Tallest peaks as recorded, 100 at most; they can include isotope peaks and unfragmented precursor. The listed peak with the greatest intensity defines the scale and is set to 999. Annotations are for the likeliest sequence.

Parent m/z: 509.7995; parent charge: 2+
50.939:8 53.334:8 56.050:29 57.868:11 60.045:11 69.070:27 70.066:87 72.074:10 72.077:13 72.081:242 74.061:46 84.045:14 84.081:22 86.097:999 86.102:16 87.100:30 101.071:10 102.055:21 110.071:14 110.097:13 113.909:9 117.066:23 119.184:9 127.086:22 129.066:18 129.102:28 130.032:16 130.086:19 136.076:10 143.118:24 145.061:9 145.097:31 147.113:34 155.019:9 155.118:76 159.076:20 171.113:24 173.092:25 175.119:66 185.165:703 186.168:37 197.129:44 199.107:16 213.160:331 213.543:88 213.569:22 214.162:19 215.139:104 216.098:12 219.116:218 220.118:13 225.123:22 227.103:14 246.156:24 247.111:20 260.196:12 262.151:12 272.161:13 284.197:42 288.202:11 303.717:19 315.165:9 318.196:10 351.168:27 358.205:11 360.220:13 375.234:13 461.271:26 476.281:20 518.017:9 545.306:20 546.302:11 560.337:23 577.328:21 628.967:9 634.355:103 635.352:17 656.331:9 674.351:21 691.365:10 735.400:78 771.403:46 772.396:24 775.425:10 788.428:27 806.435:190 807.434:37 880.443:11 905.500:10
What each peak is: 175.119 is y1+ +R, 288.202 is y2+ +I, 375.234 is y3+ +S, 476.281 is y4+ +T, 577.328 is y5+ +T, 634.355 is y6+ +G, 735.400 is y7+ +T, 806.435 is y8+ +A, 905.500 is y9+ +V, 213.160 is b2+ +IV, 284.197 is b3+ +A, 358.205 is y3-NH3+, 788.428 is y8-H2O+, 185.165 is a2+, 143.118 is int. VA-CO, 145.097 is int. AT-CO, 159.076 is int. TG, 171.113 is int. VA, 173.092 is int. AT, 272.161 is int. VAT, 60.045 is immonium S, 72.081 is immonium V, 74.061 is immonium T, 86.097 is immonium L/I, 87.100 is immonium L/I isotope, 186.168 is a2+ isotope, 214.162 is b2+ isotope, 807.434 is y8+ isotope
Hits:
* IVATGTTSIR (99%)
Formula: C43H79N13O15
Theoretical neutral mass: 1017.5819 Da
Intensity explained: 68%
Backbone bonds with an ion: 9 of 9
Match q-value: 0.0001
Protein: S-adenosylmethionine:tRNA ribosyltransferase-isomerase (queA, A0A3F3HDJ6)
Observed mass: 1017.584 Da

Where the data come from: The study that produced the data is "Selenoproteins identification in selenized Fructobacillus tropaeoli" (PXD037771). The sample was taken from Fructobacillus tropaeoli. Recorded for this sample: strain: CRL 2034; material: cell-free extract; medium: MRSf; time: 24 h growth; extract: size-exclusion chromatography selenium peak fraction, trypsin digest. Protein digestion was performed with trypsin. Mass spectrometer Q Exactive HF, fragmentation HCD.